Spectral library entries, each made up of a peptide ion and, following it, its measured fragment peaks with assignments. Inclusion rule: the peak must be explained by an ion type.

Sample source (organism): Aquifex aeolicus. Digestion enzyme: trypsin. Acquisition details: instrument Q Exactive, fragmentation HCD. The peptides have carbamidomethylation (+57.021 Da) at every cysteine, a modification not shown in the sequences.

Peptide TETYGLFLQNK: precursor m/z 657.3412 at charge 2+
203.102; 0.89 (a2),
213.087; 0.09 (b2-H2O),
231.097; 1.00 (b2),
237.123; 0.42 (internal TY-CO),
261.156; 0.29 (y2),
265.118; 0.07 (internal TY),
314.134; 0.28 (b3-H2O),
318.181; 0.12 (internal GLF),
322.141; 0.08 (internal TYG),
332.145; 0.27 (b3),
371.204; 0.14 (y3-H2O),
372.188; 0.18 (y3-NH3),
389.215; 0.18 (y3),
431.265; 0.08 (internal GLFL),
502.298; 0.37 (y4),
647.305; 0.09 (b6-H2O),
648.329; 0.10 (p-H2O 2+),
649.364; 0.43 (y5),
762.450; 0.19 (y6),
819.471; 0.97 (y7),
982.530; 0.37 (y8),
1083.581; 0.60 (y9)
P(correct): 99%

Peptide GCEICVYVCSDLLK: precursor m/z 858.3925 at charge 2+
218.059; 0.62 (b2),
347.102; 0.90 (b3),
373.282; 0.13 (y3),
423.168; 0.14 (internal CVY),
460.190; 0.20 (b4),
575.336; 0.18 (y5),
735.371; 0.66 (y6),
817.415; 0.16 (y7-NH3),
834.444; 0.61 (y7),
997.506; 0.74 (y8),
1096.570; 0.53 (y9),
1256.599; 1.00 (y10),
1369.698; 0.19 (y11)
P(correct): 99%

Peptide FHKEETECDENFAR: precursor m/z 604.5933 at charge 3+
175.119; 0.33 (y1),
213.087; 0.08 (internal ET-H2O),
231.098; 0.08 (internal ET),
245.077; 0.08 (internal DE),
246.157; 0.29 (y2),
257.139; 0.19 (a2),
266.160; 0.07 (internal HK),
276.063; 0.11 (internal CD),
285.135; 0.69 (b2),
377.678; 0.24 (b6-H2O 2+),
386.684; 0.06 (b6 2+),
393.224; 0.31 (y3),
442.202; 0.16 (b7-H2O 2+),
451.205; 0.13 (b7 2+),
456.188; 0.18 (y7 2+),
507.268; 0.69 (y4),
531.225; 0.07 (b8 2+),
542.270; 0.10 (b4),
579.728; 0.08 (b9-H2O 2+),
588.736; 0.19 (b9 2+),
618.303; 0.26 (y5-H2O),
619.290; 0.14 (y5-NH3),
636.312; 0.65 (y5),
671.314; 0.18 (b5),
734.316; 0.11 (y6-NH3),
751.337; 1.00 (y6),
755.815; 0.07 (y12-NH3 2+),
764.319; 0.27 (y12 2+),
772.367; 0.11 (b6),
832.852; 0.16 (y13 2+),
883.390; 0.09 (b7-H2O),
893.354; 0.10 (y7-H2O),
894.341; 0.16 (y7-NH3),
901.411; 0.12 (b7),
911.367; 0.82 (y7),
1022.407; 0.11 (y8-H2O),
1040.409; 0.17 (y8)
P(correct): 99%

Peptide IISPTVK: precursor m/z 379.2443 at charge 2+
185.092; 0.08 (internal SP),
199.180; 0.87 (a2),
227.175; 0.10 (b2),
246.181; 0.18 (y2),
268.129; 0.21 (internal SPT-H2O),
286.140; 0.17 (internal SPT),
347.227; 0.07 (y3),
385.209; 0.09 (internal SPTV),
426.271; 0.07 (y4-H2O),
444.282; 0.38 (y4),
513.299; 0.18 (y5-H2O),
531.314; 1.00 (y5),
626.390; 0.06 (y6-H2O),
644.399; 0.35 (y6)
P(correct): 99%